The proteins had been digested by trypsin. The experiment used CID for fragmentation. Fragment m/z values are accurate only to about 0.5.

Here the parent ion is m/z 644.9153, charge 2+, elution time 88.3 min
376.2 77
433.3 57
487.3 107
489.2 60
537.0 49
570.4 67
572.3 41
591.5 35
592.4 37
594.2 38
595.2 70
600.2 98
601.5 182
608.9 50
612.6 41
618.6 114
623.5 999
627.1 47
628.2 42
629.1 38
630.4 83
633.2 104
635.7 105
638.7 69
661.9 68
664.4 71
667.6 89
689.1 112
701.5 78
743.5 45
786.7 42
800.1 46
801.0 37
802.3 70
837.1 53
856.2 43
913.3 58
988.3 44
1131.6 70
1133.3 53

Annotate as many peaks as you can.
689.1 [y4], 487.3 [b3], 635.7 [precursor-H2O^2], 600.2 [b4], 376.2 [y1], 802.3 [y5], 489.2 [y2], 572.3 [a4]

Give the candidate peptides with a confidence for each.
[TMT6plex]-AGEISLLK[TMT6plex] (0.95)

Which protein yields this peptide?
Leucine zipper putative tumor suppressor 3 (Lzts3, A2AHG0), residues 473 to 480.

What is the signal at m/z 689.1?
Peak m/z 689.1 -> y4: the last 4 residues (SLLK), charge 1+.